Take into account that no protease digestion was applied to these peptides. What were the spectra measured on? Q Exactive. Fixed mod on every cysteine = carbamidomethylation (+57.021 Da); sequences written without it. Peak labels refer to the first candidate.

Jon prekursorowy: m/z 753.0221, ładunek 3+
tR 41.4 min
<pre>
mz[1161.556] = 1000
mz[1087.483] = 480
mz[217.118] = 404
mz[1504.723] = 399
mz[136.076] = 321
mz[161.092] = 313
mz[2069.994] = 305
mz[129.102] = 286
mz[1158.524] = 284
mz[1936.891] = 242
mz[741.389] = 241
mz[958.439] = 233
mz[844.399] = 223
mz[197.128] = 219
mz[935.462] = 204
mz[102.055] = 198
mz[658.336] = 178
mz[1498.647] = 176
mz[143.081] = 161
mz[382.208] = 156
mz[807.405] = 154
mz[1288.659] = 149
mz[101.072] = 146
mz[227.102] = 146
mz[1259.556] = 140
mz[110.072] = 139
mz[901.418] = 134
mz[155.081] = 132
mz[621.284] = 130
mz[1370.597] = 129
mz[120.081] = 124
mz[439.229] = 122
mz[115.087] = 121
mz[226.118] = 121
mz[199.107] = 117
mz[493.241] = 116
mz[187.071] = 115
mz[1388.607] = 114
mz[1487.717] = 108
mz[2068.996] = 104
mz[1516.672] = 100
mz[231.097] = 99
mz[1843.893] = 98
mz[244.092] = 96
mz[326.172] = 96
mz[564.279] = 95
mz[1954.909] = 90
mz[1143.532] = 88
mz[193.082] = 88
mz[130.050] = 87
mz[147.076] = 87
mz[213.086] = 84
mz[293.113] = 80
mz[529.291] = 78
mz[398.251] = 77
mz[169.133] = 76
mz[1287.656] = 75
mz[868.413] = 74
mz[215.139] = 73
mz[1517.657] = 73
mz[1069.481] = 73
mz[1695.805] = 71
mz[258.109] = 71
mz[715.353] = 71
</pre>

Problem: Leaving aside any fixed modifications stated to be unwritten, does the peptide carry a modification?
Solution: No, nothing to report.

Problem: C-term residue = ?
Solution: Alanine (A)

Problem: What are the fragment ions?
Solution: 101.07 immonium Q, 102.06 immonium E, 143.08 y2-H2O+, 161.09 y2+, 244.09 internal GEG, 258.11 internal GEA, 382.21 internal PGLN, 398.25 b3+, 439.23 internal PGLNG, 529.29 b4+, 621.28 b12-H2O++, 658.34 b5+, 715.35 b6+, 741.39 y9+, 844.40 b7+, 901.42 b8+, 958.44 b9+, 1069.48 b10-H2O+, 1087.48 b10+, 1158.52 b11+, 1259.56 b12+, 1370.60 b13-H2O+, 1388.61 b13+, 1498.65 b14-H2O+, 1516.67 b14+, 1936.89 b19-H2O+, 1954.91 b19+

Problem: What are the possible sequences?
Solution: RLQMEGEGGEATEQPGLNGAAAA (confidence 0.99)

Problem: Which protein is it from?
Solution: EF-hand domain-containing protein D2 (Efhd2, Q9D8Y0), residues 13 to 35.